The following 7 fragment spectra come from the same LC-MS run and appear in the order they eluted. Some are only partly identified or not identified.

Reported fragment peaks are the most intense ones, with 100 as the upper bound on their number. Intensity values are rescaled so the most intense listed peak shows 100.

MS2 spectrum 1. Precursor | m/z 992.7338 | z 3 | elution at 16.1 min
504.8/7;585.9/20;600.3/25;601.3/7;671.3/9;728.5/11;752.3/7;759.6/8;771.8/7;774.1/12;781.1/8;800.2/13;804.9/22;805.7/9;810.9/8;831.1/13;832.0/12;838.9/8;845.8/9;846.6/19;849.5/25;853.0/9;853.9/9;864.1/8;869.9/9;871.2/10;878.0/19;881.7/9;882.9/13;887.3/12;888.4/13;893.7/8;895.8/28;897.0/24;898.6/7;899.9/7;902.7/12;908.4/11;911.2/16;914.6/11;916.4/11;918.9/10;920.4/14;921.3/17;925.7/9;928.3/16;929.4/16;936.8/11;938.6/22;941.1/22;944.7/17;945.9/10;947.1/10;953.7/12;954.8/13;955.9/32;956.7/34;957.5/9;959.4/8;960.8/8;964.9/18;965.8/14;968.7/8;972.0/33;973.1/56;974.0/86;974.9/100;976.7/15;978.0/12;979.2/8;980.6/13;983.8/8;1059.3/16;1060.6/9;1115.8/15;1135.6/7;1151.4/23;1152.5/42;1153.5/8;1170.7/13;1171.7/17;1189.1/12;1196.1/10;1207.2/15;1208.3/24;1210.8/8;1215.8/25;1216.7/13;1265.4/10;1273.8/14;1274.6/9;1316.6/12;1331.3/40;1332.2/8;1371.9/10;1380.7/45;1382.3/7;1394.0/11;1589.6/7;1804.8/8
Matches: {"SQVDDQGQC(cam)TGHC(cam)C(cam)GNPC(cam)NAKPC(cam)PAR selected as M+2": "likely", "SQVDDQ(deam)GQC(cam)TGHC(cam)C(cam)GNPC(cam)NAKPC(cam)PAR selected as M+1": "unlikely"}
The 1 Da shift has two readings: isotope or deamidation.
Assigned peaks (best match): 600.3 -> y5, 728.5 -> y6 +K, 1170.7 -> y10, 585.9 -> y10(2+), 899.9 -> y15(2+), 928.3 -> y16(2+) +G, 1059.3 -> y18(2+) +C(cam)T, 1151.4 -> y20(2+) +GQ, 1215.8 -> y21(2+) +Q, 810.9 -> y21(3+), 845.8 -> b15(2+), 1804.8 -> b16 +N, 902.7 -> b16(2+), 1316.6 -> b23(2+), 1152.5 -> y10-H2O, 893.7 -> b16-H2O(2+), 601.3 -> y5+i

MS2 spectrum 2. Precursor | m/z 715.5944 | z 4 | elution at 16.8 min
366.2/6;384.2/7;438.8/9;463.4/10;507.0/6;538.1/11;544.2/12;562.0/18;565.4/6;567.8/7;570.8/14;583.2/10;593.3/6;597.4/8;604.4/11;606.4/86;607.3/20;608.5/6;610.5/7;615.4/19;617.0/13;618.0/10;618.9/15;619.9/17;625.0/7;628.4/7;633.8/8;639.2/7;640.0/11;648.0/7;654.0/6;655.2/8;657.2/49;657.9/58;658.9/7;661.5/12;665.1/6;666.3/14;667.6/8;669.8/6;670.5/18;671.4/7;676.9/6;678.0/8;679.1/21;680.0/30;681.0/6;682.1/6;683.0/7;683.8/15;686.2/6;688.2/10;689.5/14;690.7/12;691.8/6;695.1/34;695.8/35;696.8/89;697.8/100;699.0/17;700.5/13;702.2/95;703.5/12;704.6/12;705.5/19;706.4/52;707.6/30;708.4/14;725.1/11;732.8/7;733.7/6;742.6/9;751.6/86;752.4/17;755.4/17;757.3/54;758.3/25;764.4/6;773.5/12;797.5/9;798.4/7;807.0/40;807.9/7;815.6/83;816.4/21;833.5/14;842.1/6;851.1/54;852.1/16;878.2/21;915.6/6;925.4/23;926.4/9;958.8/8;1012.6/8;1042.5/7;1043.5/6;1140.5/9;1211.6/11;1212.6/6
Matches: {"EPPAAHTAPASQAQSTPGASGPAAEKEDGK selected as M+1": "confident"}
Chemical formula: C119H188N36O46
Calculated mass: 2857.3478 Da
Explained intensity: 25%
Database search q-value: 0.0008
Assigned peaks: 705.5 -> y6, 751.6 -> y16(2+), 815.6 -> y17(2+) +Q, 851.1 -> y18(2+) +A, 615.4 -> b13(2+), 773.5 -> b16(2+) +QST, 757.3 -> b8-H2O, 925.4 -> b10-H2O, 1012.6 -> b11-H2O, 1140.5 -> b12-H2O, 1211.6 -> b13-H2O, 657.2 -> y14(2+) or y21-H2O(3+), 758.3 -> b8-H2O+i, 926.4 -> b10-H2O+i

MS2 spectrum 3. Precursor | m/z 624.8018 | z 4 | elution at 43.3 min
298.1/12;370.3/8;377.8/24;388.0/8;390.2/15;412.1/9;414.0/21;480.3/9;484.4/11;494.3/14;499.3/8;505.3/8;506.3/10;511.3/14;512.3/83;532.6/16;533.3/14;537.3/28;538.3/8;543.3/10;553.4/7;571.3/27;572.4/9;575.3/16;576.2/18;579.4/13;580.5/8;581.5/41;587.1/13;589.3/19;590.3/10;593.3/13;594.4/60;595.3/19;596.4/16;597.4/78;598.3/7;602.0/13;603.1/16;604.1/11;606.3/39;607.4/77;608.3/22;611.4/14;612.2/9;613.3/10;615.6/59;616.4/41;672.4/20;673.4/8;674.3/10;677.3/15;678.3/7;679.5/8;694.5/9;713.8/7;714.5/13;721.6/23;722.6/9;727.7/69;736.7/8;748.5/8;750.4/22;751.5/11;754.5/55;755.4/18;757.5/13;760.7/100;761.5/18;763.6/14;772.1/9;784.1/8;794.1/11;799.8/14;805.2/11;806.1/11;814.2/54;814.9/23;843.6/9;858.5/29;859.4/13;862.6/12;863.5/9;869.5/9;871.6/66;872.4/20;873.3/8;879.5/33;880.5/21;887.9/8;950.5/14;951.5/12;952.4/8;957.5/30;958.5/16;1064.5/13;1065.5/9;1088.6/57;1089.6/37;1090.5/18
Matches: {"DTVVQFSVKHEQDLDC(cam)GGGYIK selected as M+1": "confident"}
Chemical formula: C108H167N29O37S
Calculated mass: 2494.1798 Da
Explained intensity: 31%
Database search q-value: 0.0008
Assigned peaks: 480.3 -> y4, 537.3 -> y5 +G, 594.4 -> y6 +G, 754.5 -> y7 +C(cam), 869.5 -> y8 +D, 613.3 -> y11(2+) +QDL, 727.7 -> y19(3+), 760.7 -> y20(3+) +V, 543.3 -> b5, 757.5 -> b13(2+), 814.2 -> b14(2+) +L, 871.6 -> b15(2+) +D, 581.5 -> b15(3+), 672.4 -> b6-H2O, 858.5 -> b8-H2O, 538.3 -> y5+i, 595.3 -> y6+i, 673.4 -> b6-H2O+i, 755.4 -> y7+i, 859.4 -> b8-H2O+i

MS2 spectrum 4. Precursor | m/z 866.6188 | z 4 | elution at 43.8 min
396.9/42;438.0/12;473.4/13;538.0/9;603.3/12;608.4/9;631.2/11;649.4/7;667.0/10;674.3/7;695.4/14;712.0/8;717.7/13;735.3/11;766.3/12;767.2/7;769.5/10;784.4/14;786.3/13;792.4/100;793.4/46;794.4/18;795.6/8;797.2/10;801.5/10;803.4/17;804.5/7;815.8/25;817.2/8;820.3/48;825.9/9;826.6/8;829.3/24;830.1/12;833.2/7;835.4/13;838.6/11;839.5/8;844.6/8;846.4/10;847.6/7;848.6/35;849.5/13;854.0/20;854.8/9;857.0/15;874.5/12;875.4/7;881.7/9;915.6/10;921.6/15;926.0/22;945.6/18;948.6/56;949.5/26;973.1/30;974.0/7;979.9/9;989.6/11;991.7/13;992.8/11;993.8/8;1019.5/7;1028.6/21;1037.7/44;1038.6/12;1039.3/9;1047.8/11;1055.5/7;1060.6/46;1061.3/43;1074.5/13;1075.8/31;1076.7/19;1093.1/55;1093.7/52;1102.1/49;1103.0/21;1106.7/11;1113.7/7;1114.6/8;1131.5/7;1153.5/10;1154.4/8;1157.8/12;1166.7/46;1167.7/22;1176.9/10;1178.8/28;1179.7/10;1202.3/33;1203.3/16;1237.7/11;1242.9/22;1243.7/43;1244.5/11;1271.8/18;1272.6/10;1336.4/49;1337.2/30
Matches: {"DAPPPPVDAEAAEEEDDEYEDKEEPSGM(ox)GSIK selected as M+1": "confident"}
Chemical formula: C144H216N34O63S
Calculated mass: 3461.4464 Da
Explained intensity: 37%
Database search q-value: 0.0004
Assigned peaks: 608.4 -> y6, 695.4 -> y7 +S, 792.4 -> y8 +P, 396.9 -> y8(2+), 921.6 -> y9 +E, 1178.8 -> y11 +KE, 915.6 -> y16(2+), 973.1 -> y17(2+) +D, 649.4 -> y17(3+), 1037.7 -> y18(2+) +E, 1102.1 -> y19(2+) +E, 1166.7 -> y20(2+) +E, 1202.3 -> y21(2+) +A, 1237.7 -> y22(2+) +A, 674.3 -> b7, 989.6 -> b10 +DAE, 1060.6 -> b11 +A, 1131.5 -> b12 +A, 1271.8 -> b23(2+), 1336.4 -> b24(2+) +E, 1113.7 -> b12-H2O, 1093.1 -> y30(3+) or y19-H2O(2+), 793.4 -> y8+i, 1179.7 -> y11+i

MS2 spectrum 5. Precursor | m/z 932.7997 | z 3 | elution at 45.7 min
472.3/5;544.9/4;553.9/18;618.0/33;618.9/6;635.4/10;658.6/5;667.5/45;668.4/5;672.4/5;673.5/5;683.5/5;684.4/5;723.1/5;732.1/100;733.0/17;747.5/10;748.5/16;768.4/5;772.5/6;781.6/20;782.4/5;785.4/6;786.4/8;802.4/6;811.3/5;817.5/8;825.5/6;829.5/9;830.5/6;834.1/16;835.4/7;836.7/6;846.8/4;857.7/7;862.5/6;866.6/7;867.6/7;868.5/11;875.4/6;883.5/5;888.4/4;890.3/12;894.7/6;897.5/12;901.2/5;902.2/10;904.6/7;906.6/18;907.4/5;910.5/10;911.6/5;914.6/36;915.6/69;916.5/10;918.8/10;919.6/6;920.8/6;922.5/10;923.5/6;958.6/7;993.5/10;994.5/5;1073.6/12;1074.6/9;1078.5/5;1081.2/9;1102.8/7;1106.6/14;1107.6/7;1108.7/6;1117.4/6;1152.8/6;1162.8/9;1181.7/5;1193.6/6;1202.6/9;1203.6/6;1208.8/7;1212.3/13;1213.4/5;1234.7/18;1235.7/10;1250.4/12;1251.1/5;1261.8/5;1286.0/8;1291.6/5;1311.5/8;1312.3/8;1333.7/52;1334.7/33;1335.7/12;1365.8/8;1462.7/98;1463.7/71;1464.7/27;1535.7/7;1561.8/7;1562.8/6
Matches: {"KPAHEMLDALQVPYEDEGHYVVVR selected as M+1": "confident"}
Chemical formula: C125H191N33O38S
Calculated mass: 2794.3748 Da
Explained intensity: 58%
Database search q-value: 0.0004
Assigned peaks: 472.3 -> y4, 635.4 -> y5 +Y, 772.5 -> y6 +H, 829.5 -> y7 +G, 958.6 -> y8 +E, 1073.6 -> y9 +D, 1202.6 -> y10 +E, 1365.8 -> y11 +Y, 1462.7 -> y12 +P, 732.1 -> y12(2+), 1561.8 -> y13 +V, 781.6 -> y13(2+), 902.2 -> y15(2+) +LQ, 1181.7 -> y20(2+), 1250.4 -> y21(2+) +H, 834.1 -> y21(3+), 922.5 -> b8, 993.5 -> b9 +A, 1106.6 -> b10 +L, 553.9 -> b10(2+), 1234.7 -> b11 +Q, 618.0 -> b11(2+), 1333.7 -> b12 +V, 667.5 -> b12(2+), 1081.2 -> b19(2+), 1162.8 -> b20(2+) +Y, 1212.3 -> b21(2+) +V, 1261.8 -> b22(2+) +V, 1311.5 -> b23(2+) +V, 910.5 -> b16-H2O(2+), 830.5 -> y7+i, 923.5 -> b8+i, 994.5 -> b9+i, 1074.6 -> y9+i, 1107.6 -> b10+i, 1203.6 -> y10+i, 1235.7 -> b11+i, 1334.7 -> b12+i, 1463.7 -> y12+i, 1562.8 -> y13+i

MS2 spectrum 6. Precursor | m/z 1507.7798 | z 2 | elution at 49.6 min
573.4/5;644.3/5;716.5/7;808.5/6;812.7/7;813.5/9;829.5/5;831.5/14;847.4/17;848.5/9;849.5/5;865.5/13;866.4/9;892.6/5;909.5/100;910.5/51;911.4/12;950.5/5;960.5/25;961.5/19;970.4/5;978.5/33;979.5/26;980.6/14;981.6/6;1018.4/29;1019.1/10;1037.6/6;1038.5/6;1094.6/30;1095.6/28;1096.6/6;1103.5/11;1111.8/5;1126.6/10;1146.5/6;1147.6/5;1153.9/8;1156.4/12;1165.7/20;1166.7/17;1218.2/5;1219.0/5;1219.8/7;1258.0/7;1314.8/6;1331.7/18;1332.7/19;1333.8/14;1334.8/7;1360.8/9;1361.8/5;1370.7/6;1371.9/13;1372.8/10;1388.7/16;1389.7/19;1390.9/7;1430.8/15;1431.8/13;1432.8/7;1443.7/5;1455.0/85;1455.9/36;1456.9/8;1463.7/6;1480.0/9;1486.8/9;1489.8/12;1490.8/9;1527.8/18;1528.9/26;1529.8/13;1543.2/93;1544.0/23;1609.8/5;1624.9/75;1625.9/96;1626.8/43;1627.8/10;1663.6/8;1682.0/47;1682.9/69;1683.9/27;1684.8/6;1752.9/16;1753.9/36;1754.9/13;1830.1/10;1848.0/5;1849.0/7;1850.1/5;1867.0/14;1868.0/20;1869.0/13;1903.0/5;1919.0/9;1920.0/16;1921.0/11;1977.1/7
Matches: {"AVEYLMTGIPANAGPPPPAAGGAPPAAAQAQR selected as M+2": "probable"}
Chemical formula: C133H210N38O40S
Calculated mass: 3011.5287 Da
Explained intensity: 47%
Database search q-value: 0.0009
Assigned peaks: 573.4 -> y5, 644.3 -> y6 +A, 909.5 -> y9 +PPA, 980.6 -> y10 +A, 1037.6 -> y11 +G, 1094.6 -> y12 +G, 1165.7 -> y13 +A, 1333.8 -> y15 +PA, 1430.8 -> y16 +P, 1527.8 -> y17 +P, 1624.9 -> y18 +P, 1682.0 -> y19 +G, 1752.9 -> y20 +A, 1867.0 -> y21 +N, 1018.4 -> y23(2+) +PA, 1153.9 -> y26(2+) +TGI, 808.5 -> b7, 865.5 -> b8 +G, 978.5 -> b9 +I, 1146.5 -> b11 +PA, 1331.7 -> b13 +NA, 1388.7 -> b14 +G, 1848.0 -> b19, 1919.0 -> b20 +A, 892.6 -> y9-NH3, 1849.0 -> y21-H2O, 1920.0 -> y22-H2O, 847.4 -> b8-H2O, 960.5 -> b9-H2O, 1314.8 -> b13-NH3, 1370.7 -> b14-H2O, 950.5 -> a9, 1360.8 -> a14, 848.5 -> b8-H2O+i, 866.4 -> b8+i, 910.5 -> y9+i, 961.5 -> b9-H2O+i, 979.5 -> b9+i, 981.6 -> y10+i, 1166.7 -> y13+i, 1332.7 -> b13+i, 1334.8 -> y15+i, 1431.8 -> y16+i, 1868.0 -> y21+i

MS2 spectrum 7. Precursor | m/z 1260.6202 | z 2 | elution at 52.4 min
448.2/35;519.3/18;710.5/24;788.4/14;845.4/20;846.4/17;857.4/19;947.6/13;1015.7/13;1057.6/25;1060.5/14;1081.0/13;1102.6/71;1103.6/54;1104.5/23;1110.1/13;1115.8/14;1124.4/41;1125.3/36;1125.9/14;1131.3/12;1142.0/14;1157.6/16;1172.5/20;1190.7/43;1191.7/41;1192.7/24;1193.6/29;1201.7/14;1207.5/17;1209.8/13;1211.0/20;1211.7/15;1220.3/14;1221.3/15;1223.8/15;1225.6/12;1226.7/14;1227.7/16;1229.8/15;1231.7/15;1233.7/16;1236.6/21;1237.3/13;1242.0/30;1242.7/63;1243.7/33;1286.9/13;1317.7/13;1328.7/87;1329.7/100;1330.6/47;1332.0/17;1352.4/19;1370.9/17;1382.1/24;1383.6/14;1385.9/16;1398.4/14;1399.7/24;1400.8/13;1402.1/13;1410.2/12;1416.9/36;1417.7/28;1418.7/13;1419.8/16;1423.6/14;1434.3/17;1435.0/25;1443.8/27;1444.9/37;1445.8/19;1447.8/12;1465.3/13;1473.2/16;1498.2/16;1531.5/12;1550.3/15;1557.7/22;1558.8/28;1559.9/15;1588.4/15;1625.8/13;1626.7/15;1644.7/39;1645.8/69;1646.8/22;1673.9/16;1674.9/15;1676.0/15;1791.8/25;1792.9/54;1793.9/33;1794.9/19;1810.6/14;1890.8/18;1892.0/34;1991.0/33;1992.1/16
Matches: {"SLNTIVVFSNDPEPC(cam)GPATAPGFK selected as M+2": "confident"}
Chemical formula: C112H172N28O36S
Calculated mass: 2517.2210 Da
Explained intensity: 31%
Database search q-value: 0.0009
Assigned peaks: 448.2 -> y4, 519.3 -> y5 +A, 788.4 -> y8 +PAT, 845.4 -> y9 +G, 1102.6 -> y11 +PC(cam), 1231.7 -> y12 +E, 1328.7 -> y13 +P, 1443.8 -> y14 +D, 1557.7 -> y15 +N, 1644.7 -> y16 +S, 1791.8 -> y17 +F, 1890.8 -> y18 +V, 1190.7 -> b11, 1416.9 -> b13 +PE, 1673.9 -> b15 +PC(cam), 710.5 -> b7-NH3, 857.4 -> b8-NH3, 1057.6 -> b10-H2O, 1399.7 -> b13-NH3, 1103.6 -> y11+i, 1191.7 -> b11+i, 1400.8 -> b13-NH3+i, 1417.7 -> b13+i, 1674.9 -> b15+i

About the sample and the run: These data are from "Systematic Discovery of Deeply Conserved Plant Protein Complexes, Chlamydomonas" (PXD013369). Biological source: Chlamydomonas reinhardtii. The sample: run type: fraction series; material: whole cells; fraction: 50. Proteolytic enzyme: trypsin. The technique used to fragment the peptides was CID. Fragment m/z values are accurate only to about 0.5.